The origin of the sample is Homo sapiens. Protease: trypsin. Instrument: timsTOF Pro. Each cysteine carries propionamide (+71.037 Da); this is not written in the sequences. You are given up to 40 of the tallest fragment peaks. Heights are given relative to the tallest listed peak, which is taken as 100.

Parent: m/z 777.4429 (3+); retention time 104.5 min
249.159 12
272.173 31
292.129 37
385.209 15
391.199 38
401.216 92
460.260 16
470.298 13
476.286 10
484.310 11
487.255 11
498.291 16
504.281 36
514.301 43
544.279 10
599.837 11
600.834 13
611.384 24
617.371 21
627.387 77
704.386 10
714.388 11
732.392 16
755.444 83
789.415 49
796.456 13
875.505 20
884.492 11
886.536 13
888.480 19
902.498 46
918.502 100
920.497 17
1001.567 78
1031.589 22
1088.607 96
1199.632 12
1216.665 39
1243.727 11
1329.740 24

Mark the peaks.
  918.50 y7
  1088.61 y9
  401.22 y3
  755.44 y6
  1001.57 b9
  627.39 y5
  789.42 b7
  902.50 b8
  514.30 y4
  1216.67 y10
  391.20 b3
  292.13 b2
  504.28 b4
  272.17 y2
  1329.74 y11
  1031.59 y8
  617.37 b5
  732.39 b6
  385.21 internal DGLV
  1199.63 y10-NH3
  599.84 y10-H2O++
  714.39 b6-H2O
  487.26 b4-NH3
  884.49 b8-H2O
  476.29 a4

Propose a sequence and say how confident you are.
YQVLLDGLVLQGLYQLLEPR
Conf.: almost certain

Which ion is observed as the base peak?
m/z 918.502 represents y7, namely the last 7 residues (YQLLEPR), charge 1+.

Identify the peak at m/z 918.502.
m/z 918.502 is assigned as y7, that is, the last 7 residues (YQLLEPR), charge 1+.

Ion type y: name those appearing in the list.
y2, y3, y4, y5, y6, y7, y8, y9, y10 and y11.

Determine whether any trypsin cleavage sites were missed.
No missed sites.